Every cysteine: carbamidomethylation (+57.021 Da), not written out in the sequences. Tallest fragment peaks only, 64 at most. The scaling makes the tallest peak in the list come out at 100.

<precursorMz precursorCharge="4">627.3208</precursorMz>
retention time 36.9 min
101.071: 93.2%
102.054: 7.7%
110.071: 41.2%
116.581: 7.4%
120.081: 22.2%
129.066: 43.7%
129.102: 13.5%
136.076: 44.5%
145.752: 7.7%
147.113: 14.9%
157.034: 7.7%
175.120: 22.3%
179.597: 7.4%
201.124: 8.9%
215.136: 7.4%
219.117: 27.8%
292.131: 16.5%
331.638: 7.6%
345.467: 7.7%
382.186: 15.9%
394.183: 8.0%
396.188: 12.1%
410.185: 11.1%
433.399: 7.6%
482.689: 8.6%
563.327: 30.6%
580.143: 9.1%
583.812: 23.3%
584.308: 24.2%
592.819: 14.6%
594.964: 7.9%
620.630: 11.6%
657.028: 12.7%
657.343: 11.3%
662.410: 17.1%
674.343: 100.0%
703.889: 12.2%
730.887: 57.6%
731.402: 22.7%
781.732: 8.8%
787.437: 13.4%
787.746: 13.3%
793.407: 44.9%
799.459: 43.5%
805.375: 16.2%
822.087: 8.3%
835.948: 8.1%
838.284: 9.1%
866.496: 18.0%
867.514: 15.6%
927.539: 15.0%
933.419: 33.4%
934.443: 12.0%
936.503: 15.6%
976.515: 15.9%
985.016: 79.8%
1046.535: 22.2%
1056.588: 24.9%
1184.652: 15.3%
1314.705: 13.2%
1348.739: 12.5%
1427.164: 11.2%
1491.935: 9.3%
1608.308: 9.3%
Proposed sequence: GAGTNHPPSNLLYQEQHVFQLR - very strong
PTMs: none
Calculated mass: 2505.2513 Da
Precursor mass error: +1.1 ppm
Matched intensity: 64%
Backbone bonds with an ion: 12 of 21
Protein match: Fer-1-like protein 6 (FER1L6, Q2WGJ9)
Fragment matches: 175.12 is y1+, 563.33 is y4+, 662.41 is y5+, 799.46 is y6+, 592.82 is y9++, 674.34 is y10++, 730.89 is y11++, 787.44 is y12++, 936.50 is y15++, 985.02 is y16++, 793.41 is y20+++, 129.07 is b2+, 410.19 is b9++, 933.42 is b10+, 583.81 is y9-H2O++, 584.31 is y9-NH3++, 835.95 is y13-NH3++, 976.52 is y16-NH3++, 101.07 is a2+, 292.13 is internal YQ, 396.19 is internal PPSN, 102.05 is immonium E, 110.07 is immonium H, 120.08 is immonium F, 136.08 is immonium Y

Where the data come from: Sample: Homo sapiens. Proteolysis was carried out with trypsin. Fragmentation = HCD.